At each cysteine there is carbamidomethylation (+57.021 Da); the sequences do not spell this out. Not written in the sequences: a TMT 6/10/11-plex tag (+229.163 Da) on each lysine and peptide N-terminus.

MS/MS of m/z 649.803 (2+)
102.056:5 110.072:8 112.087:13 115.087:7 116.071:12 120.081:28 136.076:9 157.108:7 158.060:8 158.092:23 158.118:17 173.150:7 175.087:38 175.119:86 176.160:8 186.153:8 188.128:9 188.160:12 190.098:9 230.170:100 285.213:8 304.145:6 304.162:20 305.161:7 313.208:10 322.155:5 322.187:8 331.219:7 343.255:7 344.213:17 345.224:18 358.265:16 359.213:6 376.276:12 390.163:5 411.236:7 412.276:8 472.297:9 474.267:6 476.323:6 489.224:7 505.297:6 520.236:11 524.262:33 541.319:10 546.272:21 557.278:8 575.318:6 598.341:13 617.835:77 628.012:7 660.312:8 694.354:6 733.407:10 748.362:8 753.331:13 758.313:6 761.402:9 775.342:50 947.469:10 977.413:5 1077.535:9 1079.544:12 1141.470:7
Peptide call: NSDNDW(ox)FR [90%]
Modified residues: oxidation on W6; Formula: C53[13C]4H80N15[15N]O19; Calculated mass: 1297.5890 Da; Intensity explained: 45%; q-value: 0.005; Neutral mass: 1297.591 Da; Order not fixed by the main ion series: S2-D3
Assigned peaks:
112.09	imm(R-NH3)
120.08	imm(F)
157.11	y1-H2O+
158.09	y1-NH3+
175.12	y1+
230.17	cleaved tag
305.16	y2-NH3+
322.19	y2+
344.21	b1+
524.26	y3+
546.27	b3+
660.31	b4+
753.33	y5+
758.31	b5-NH3+
775.34	b5+
977.41	b6+

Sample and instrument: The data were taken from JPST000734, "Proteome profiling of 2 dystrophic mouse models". The analysed material came from Mus musculus. Recorded for this sample: strain: C57BL/6 background; material: tibialis anterior muscle; health: mixed: healthy and Duchenne muscular dystrophy models; time: 16 weeks of age; multiplexed genotypes: wild type, mdx, mdx52 (3 mice each); fraction: IEF fraction 25. The digestion used trypsin. Recorded with HCD fragmentation (instrument: Q Exactive).